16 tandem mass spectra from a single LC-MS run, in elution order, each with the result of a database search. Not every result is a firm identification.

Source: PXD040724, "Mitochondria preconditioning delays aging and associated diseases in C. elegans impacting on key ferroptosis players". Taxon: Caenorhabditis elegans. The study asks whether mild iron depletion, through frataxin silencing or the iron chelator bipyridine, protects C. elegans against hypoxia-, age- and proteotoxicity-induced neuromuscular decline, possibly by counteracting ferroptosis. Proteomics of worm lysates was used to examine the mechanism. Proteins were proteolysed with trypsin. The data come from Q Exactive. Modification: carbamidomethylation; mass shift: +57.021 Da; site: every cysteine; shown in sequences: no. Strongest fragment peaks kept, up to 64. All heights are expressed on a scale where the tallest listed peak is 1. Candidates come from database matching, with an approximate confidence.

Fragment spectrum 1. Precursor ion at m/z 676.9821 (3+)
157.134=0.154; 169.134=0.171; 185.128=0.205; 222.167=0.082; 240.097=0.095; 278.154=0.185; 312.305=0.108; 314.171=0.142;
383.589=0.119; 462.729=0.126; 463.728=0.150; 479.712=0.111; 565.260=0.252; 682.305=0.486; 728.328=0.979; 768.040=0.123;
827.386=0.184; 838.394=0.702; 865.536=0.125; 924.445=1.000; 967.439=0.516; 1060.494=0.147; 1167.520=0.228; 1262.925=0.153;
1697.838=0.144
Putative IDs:
#1 FKGQEGNTNEPVYGTEMK - 0.90
Molecular formula: C87H133N23O31S
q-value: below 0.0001
From protein: Insulin-degrading enzyme (CELE_F44E7.4, O16249)
Position in protein: 507-524
Neutral mass: 2027.924 Da
Annotation: 278.154 (y(2)), 462.729 (y(8) 2+), 479.712 (b(9)-H2O 2+), 565.260 (y(5)), 728.328 (y(6)), 827.386 (y(7)), 924.445 (y(8)), 1167.520 (y(10))

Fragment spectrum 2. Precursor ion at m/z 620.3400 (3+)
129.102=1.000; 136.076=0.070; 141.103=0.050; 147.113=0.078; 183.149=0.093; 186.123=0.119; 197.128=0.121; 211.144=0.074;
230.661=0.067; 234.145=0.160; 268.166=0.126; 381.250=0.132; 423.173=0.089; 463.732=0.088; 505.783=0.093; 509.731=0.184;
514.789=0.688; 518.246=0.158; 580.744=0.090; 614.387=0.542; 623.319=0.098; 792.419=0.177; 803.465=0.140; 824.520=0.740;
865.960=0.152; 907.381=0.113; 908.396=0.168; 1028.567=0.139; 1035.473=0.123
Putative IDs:
#1 KFGCHNYKPLPVALSK - 0.90
Molecular formula: C86H135N23O21S
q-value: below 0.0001
From protein: Probable ornithine aminotransferase, mitochondrial (oatr-1, Q18040)
Position in protein: 30-45
Neutral mass: 1857.998 Da
Annotation: 129.102 (y(1)-H2O), 136.076 (imm. Y), 147.113 (y(1)), 183.149 (internal PL-CO), 197.128 (internal PV), 211.144 (internal PL), 234.145 (y(2)), 268.166 (internal PVA), 381.250 (internal LPVA), 509.731 (b(8)-NH3 2+), 518.246 (b(8) 2+), 614.387 (y(6)), 623.319 (b(10) 2+), 792.419 (y(14) 2+), 824.520 (y(8)), 865.960 (y(15) 2+), 907.381 (b(7)), 1035.473 (b(8))

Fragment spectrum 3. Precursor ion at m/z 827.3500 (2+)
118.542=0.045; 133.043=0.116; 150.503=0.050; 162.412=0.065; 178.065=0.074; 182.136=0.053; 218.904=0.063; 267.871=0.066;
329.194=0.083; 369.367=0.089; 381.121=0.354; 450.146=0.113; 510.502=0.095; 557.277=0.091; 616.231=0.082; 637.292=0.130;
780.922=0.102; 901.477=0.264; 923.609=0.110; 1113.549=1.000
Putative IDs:
#1 YGCCPDGETTALGPR - 0.90
Molecular formula: C67H104N20O25S2
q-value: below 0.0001
From protein: Papilin (mig-6, O76840)
Position in protein: 1023-1037
Neutral mass: 1652.685 Da
Annotation: 133.043 (imm. C(cam)), 329.194 (y(3)), 381.121 (b(3)), 557.277 (y(11) 2+), 637.292 (y(12) 2+), 901.477 (y(9)), 1113.549 (y(11))

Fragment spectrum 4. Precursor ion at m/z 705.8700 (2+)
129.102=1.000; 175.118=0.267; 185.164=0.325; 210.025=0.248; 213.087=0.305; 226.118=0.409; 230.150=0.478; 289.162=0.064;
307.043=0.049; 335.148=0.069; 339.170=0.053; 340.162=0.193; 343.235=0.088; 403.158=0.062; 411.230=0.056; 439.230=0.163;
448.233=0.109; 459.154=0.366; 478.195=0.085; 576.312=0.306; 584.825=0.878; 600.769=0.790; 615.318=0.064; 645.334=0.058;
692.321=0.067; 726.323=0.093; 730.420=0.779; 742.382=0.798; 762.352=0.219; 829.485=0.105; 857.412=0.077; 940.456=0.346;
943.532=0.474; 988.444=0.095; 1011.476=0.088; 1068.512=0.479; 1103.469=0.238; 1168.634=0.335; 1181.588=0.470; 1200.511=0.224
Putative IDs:
#1 TKLGATLYDCIR - 0.99
Molecular formula: C61H103N17O19S
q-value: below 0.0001
From protein: arginine kinase (CELE_W10C8.5, O45011)
Position in protein: 85-96
Neutral mass: 1409.725 Da
Annotation: 175.118 (y(1)), 230.150 (b(2)), 343.235 (b(3)), 448.233 (y(3)), 726.323 (y(5)), 940.456 (y(7)), 1011.476 (y(8)), 1068.512 (y(9)), 1181.588 (y(10))
Probably mixed in: IVPDMDPEQVNR (2+), giving 289.162 (y(2)), 645.334 (y(5)), 742.382 (y(6)), 857.412 (y(7)), 988.444 (y(8)), 1103.469 (y(9))

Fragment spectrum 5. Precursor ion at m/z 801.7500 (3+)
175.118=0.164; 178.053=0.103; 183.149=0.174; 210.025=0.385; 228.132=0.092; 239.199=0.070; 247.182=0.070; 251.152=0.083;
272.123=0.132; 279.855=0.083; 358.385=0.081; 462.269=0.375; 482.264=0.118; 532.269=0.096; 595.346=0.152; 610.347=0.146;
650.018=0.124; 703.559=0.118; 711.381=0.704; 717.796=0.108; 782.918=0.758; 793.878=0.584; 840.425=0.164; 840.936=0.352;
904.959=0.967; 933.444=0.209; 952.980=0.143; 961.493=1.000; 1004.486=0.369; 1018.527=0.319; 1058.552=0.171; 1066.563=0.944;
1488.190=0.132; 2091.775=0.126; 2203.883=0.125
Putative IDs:
#1 VGDPLLEDTRVGANINEGHLQR - 0.90
Molecular formula: C101H167N33O35
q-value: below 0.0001
From protein: Aldehyde dehydrogenase domain-containing protein (alh-12, Q7Z1Q3)
Position in protein: 323-344
Neutral mass: 2402.228 Da
Annotation: 175.118 (y(1)), 228.132 (internal NI), 251.152 (internal HL), 272.123 (b(3)), 482.264 (b(5)), 532.269 (y(9)-NH3 2+), 595.346 (b(6)), 610.347 (y(5)), 711.381 (y(19) 3+), 782.918 (y(14) 2+), 840.425 (y(15) 2+), 904.959 (y(16) 2+), 952.980 (y(17)-NH3 2+), 961.493 (y(17) 2+), 1066.563 (y(19) 2+)

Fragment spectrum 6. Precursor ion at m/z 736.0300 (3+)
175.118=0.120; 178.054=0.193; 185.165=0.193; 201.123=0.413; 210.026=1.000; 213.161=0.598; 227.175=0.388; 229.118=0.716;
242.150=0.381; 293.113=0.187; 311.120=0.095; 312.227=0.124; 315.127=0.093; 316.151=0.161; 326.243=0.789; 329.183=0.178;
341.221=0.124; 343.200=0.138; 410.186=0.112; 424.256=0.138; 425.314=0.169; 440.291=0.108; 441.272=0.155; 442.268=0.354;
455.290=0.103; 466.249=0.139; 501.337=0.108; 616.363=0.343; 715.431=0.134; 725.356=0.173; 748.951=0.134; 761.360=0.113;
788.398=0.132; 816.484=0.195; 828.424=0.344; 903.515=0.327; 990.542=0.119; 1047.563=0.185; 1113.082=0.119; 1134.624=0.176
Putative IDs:
#1 VESLANEAEESGSSTVDVAALK - 0.90
Molecular formula: C91H152N24O39
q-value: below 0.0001
From protein: Calponin homology domain-containing protein (ebp-2, Q9XXA2)
Position in protein: 243-264
Neutral mass: 2205.068 Da
Annotation: 201.123 (a(2)), 229.118 (b(2)), 242.150 (internal VAA), 315.127 (internal ANE), 316.151 (b(3)), 501.337 (y(5)), 616.363 (y(6)), 715.431 (y(7)), 816.484 (y(8)), 903.515 (y(9)), 990.542 (y(10)), 1047.563 (y(11))

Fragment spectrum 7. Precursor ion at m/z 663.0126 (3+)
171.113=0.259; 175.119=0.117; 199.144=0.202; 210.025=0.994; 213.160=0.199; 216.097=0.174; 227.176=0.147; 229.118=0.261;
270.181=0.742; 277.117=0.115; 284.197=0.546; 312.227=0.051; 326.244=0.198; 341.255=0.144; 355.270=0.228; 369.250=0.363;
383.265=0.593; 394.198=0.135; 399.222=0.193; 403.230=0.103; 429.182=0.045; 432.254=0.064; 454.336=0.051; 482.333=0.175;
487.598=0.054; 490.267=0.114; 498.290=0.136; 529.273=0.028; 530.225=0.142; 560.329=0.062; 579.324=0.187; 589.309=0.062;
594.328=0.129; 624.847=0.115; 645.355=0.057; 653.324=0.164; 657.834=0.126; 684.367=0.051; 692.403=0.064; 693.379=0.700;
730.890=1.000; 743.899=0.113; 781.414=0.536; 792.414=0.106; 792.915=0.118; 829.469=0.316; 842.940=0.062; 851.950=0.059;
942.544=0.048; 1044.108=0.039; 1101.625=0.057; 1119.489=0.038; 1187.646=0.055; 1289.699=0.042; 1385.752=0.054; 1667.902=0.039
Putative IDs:
#1 ADVTNTPTSSAIHIFSAVR - 0.98
Molecular formula: C86H139N25O29
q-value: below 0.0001
From protein: Twitchin (unc-22, Q23551)
Position in protein: 3904-3922
Neutral mass: 1986.016 Da
Annotation: 175.119 (y(1)), 432.254 (y(4)), 498.290 (y(9)-H2O 2+), 579.324 (y(5)), 594.328 (y(11) 2+), 684.367 (y(13)-H2O 2+), 692.403 (y(6)), 693.379 (y(13) 2+), 743.899 (y(14) 2+), 792.414 (y(15)-NH3 2+), 792.915 (y(15)-NH3 2+ isotope), 829.469 (y(7)), 842.940 (y(16)-NH3 2+), 942.544 (y(8)), 1187.646 (y(11)), 1385.752 (y(13))

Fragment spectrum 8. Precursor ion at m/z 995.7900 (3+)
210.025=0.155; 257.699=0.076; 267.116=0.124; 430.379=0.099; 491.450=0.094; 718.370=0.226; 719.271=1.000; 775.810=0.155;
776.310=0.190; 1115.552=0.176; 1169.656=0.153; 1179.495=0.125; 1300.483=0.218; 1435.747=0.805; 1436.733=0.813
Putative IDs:
#1 MYMSEHGDWYHIPYGNDAIKELSTK - 0.60
#2 another sequence or form - 0.40
Neutral mass: 2984.348 Da
Annotation: 267.116 (a(2)), 718.370 (y(13) 2+), 719.271 (b(11) 2+), 775.810 (b(12) 2+), 776.310 (b(12) 2+ isotope), 1300.483 (b(10)), 1435.747 (y(13))

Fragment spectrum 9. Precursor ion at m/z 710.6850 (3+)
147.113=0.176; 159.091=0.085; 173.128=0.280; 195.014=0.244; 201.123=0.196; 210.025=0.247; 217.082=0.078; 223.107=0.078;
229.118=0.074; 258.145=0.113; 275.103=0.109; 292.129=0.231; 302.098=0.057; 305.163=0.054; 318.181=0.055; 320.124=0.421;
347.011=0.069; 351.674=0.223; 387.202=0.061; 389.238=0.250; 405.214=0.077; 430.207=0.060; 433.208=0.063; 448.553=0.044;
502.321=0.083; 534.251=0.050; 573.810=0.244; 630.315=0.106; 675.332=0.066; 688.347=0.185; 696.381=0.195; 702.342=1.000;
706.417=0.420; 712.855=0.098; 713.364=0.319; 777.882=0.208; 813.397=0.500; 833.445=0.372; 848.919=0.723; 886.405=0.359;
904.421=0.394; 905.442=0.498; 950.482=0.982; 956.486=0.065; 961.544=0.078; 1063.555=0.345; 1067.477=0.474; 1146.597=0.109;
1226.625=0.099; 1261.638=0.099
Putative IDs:
#1 KLGGSMNESYLDEGFLLEK - 0.90
Molecular formula: C94H148N22O32S
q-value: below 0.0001
From protein: T-complex protein 1 subunit beta (cct-2, P47207)
Position in protein: 198-216
Neutral mass: 2129.033 Da
Annotation: 147.113 (y(1)), 258.145 (y(2)-H2O), 302.098 (internal DEG), 318.181 (internal GFL), 389.238 (y(3)), 502.321 (y(4)), 534.251 (b(10) 2+), 688.347 (b(7)), 706.417 (y(6)), 712.855 (y(12)-H2O 2+), 886.405 (b(9)-H2O), 904.421 (b(9)), 950.482 (y(8)), 1063.555 (y(9)), 1067.477 (b(10)), 1226.625 (y(10))

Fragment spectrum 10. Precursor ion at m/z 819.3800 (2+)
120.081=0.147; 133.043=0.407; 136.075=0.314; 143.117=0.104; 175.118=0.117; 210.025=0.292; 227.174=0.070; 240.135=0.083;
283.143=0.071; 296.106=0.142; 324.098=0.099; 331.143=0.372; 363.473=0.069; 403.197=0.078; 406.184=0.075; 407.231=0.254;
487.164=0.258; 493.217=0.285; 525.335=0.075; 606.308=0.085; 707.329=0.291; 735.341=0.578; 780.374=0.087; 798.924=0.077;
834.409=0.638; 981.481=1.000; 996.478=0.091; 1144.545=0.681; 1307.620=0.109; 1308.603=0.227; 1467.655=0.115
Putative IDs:
#1 GICYYFVEISCAR - 0.99
Molecular formula: C73H108N18O21S2
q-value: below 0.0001
From protein: Peptidase M20 dimerisation domain-containing protein (CELE_Y71H2AM.11, Q9BL46)
Position in protein: 211-223
Neutral mass: 1636.745 Da
Annotation: 120.081 (imm. F), 133.043 (imm. C(cam)), 136.075 (imm. Y), 143.117 (a(2)), 175.118 (y(1)), 296.106 (internal CY-CO), 324.098 (internal CY), 331.143 (b(3)), 406.184 (y(3)), 487.164 (internal CYY), 493.217 (y(4)), 606.308 (y(5)), 735.341 (y(6)), 834.409 (y(7)), 981.481 (y(8)), 1144.545 (y(9)), 1307.620 (y(10)), 1467.655 (y(11))

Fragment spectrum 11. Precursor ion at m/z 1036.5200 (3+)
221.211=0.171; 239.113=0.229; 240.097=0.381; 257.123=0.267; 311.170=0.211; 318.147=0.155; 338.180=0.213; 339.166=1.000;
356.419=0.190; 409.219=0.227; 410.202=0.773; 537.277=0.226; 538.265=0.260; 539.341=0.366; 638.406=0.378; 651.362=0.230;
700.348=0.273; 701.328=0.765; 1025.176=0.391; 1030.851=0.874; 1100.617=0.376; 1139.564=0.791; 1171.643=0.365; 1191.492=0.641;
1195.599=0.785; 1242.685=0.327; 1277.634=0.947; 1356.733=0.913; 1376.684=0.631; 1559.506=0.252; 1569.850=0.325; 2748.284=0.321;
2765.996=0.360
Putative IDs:
#1 QQVAQYLSDEYNVNVNAASLFDVHVKR - 0.90
Molecular formula: C137H211N39O44
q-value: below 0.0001
From protein: Alpha-1,4 glucan phosphorylase (pygl-1, Q9N5U1)
Position in protein: 581-607
Neutral mass: 3106.538 Da
Annotation: 239.113 (b(2)-H2O), 240.097 (b(2)-NH3), 257.123 (b(2)), 338.180 (b(3)-H2O), 339.166 (b(3)-NH3), 409.219 (b(4)-H2O), 410.202 (b(4)-NH3), 537.277 (b(5)-H2O), 538.265 (b(5)-NH3), 539.341 (y(4)), 638.406 (y(5)), 700.348 (b(6)-H2O), 701.328 (b(6)-NH3), 1030.851 (p-NH3 3+), 1100.617 (y(9)), 1171.643 (y(10)), 1195.599 (y(21) 2+), 1242.685 (y(11)), 1356.733 (y(12)), 1376.684 (y(24) 2+), 1569.850 (y(14))

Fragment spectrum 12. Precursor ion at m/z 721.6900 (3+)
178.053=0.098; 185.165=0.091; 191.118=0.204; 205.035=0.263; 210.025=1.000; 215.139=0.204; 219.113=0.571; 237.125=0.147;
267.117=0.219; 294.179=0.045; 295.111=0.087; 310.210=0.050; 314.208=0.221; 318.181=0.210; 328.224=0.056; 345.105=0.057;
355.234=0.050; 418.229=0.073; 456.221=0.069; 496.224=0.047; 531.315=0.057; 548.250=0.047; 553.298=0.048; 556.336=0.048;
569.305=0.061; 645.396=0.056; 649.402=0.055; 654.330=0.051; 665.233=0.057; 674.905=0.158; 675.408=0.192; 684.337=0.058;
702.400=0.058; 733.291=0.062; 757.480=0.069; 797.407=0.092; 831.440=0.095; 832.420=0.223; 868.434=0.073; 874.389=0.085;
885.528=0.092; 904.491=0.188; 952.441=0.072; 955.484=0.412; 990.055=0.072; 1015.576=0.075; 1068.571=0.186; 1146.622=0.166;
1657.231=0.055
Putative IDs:
#1 FAVICENNFLSAIDLHGDK - 0.90
Molecular formula: C96H147N25O30S
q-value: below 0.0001
From protein: WD_REPEATS_REGION domain-containing protein (CELE_Y39G10AR.9, Q95XR3)
Position in protein: 270-288
Neutral mass: 2162.048 Da
Annotation: 191.118 (a(2)), 219.113 (b(2)), 318.181 (b(3)), 456.221 (y(4)), 569.305 (y(5)), 684.337 (y(6)), 955.484 (y(9)), 1068.571 (y(10))

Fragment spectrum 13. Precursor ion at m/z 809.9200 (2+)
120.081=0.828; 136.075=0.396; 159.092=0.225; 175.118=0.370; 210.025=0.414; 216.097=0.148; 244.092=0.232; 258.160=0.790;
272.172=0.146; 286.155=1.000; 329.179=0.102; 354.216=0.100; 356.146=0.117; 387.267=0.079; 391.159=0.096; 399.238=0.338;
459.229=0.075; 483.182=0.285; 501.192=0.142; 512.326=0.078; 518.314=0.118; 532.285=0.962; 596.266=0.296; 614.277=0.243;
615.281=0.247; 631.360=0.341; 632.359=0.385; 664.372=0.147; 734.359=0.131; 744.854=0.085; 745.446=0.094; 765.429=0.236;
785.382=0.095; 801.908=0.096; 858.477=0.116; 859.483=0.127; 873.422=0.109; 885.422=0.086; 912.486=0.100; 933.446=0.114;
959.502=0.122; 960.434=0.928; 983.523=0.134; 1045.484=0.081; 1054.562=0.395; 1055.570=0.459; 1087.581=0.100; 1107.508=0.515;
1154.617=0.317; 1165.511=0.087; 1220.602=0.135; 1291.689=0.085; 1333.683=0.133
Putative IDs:
#1 WVILFPEGGFYYK - 0.90
Molecular formula: C84H111N15O18
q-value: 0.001
From protein: Phospholipid/glycerol acyltransferase domain-containing protein (acl-14, A0A486WXW2)
Position in protein: 203-215
Neutral mass: 1617.825 Da
Annotation: 120.081 (imm. F), 136.075 (imm. Y), 159.092 (imm. W), 244.092 (internal EGG), 258.160 (a(2)), 286.155 (b(2)), 391.159 (internal EGGF), 399.238 (b(3)), 512.326 (b(4)), 734.359 (y(6)), 960.434 (y(8)), 1107.508 (y(9)), 1220.602 (y(10)), 1333.683 (y(11))

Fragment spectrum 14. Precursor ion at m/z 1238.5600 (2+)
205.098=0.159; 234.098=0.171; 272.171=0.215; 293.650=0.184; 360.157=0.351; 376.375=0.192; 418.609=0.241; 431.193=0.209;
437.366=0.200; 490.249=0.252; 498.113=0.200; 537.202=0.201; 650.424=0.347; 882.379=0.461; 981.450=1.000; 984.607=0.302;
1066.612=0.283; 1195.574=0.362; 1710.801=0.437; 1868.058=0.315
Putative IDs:
#1 MIDAMGFGTDIETIVNYDSMPR - 0.90
Molecular formula: C106H166N26O36S3
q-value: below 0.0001
From protein: ATP-dependent RNA helicase glh-1 (glh-1, P34689)
Position in protein: 504-525
Neutral mass: 2475.105 Da
Annotation: 205.098 (internal GF), 272.171 (y(2)), 360.157 (b(3)), 431.193 (b(4)), 490.249 (y(4)), 882.379 (y(7)), 981.450 (y(8)), 1195.574 (y(10)), 1710.801 (y(15))

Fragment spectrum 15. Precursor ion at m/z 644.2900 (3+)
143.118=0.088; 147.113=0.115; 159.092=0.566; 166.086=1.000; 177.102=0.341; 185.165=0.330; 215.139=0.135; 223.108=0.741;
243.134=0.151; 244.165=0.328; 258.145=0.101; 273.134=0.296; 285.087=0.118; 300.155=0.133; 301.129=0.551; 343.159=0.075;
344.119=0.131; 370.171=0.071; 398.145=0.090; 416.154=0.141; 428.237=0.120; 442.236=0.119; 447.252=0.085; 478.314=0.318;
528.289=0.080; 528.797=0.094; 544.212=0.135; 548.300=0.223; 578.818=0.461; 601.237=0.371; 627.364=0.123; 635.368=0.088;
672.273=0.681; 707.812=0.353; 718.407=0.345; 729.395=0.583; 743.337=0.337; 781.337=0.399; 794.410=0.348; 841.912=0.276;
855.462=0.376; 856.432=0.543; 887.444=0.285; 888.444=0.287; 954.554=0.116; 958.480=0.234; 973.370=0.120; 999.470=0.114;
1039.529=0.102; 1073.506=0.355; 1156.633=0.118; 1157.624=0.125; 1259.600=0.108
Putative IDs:
#1 HYDQGAWDAVRDFFGF - 0.99
Molecular formula: C91H115N23O25
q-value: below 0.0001
From protein: Lipoprotein (C01G6.3, Q17572)
Position in protein: 372-387
Neutral mass: 1929.848 Da
Annotation: 159.092 (imm. W), 166.086 (y(1)), 223.108 (y(2)), 273.134 (a(2)), 301.129 (b(2)), 370.171 (y(3)), 398.145 (b(3)-H2O), 416.154 (b(3)), 544.212 (b(4)), 601.237 (b(5)), 672.273 (b(6)), 707.812 (b(12) 2+), 781.337 (b(13) 2+), 887.444 (y(7)), 888.444 (y(7) isotope), 958.480 (y(8)), 973.370 (b(8)), 1073.506 (y(9)), 1259.600 (y(10))

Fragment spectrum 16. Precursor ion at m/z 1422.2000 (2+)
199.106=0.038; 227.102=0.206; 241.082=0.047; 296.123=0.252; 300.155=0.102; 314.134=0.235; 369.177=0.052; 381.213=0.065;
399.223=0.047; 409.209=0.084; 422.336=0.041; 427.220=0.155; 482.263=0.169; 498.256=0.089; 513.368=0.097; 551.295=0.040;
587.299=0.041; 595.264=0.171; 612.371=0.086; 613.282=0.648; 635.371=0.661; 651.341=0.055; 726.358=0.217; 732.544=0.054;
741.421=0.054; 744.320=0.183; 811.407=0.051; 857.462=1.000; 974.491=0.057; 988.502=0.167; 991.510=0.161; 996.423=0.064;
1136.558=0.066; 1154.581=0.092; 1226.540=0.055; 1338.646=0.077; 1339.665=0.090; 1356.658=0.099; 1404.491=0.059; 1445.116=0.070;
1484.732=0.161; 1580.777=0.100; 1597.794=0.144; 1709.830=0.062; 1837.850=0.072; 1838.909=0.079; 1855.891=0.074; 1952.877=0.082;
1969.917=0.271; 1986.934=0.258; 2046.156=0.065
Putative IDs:
#1 QLKEIESYYTTQIEEMPESIADLI - 0.90
Molecular formula: C126H199N27O45S
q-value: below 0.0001
From protein: Eukaryotic initiation factor 4A (inf-1, P27639)
Position in protein: 379-402
Neutral mass: 2842.385 Da
Annotation: 199.106 (internal PE-CO), 227.102 (internal PE), 296.123 (internal PES-H2O), 300.155 (internal IAD), 314.134 (internal PES), 427.220 (internal PESI), 482.263 (b(4)-NH3), 498.256 (internal PESIA), 612.371 (b(5)), 613.282 (internal PESIAD), 741.421 (b(6)), 811.407 (b(7)-NH3), 857.462 (y(8)), 974.491 (b(8)-NH3), 988.502 (y(9)), 991.510 (b(8)), 1136.558 (b(9)-H2O), 1154.581 (b(9)), 1338.646 (b(11)-H2O), 1356.658 (b(11)), 1484.732 (b(12)), 1580.777 (b(13)-NH3), 1597.794 (b(13)), 1709.830 (b(14)-NH3), 1855.891 (b(15)), 1969.917 (b(16)-NH3), 1986.934 (b(16))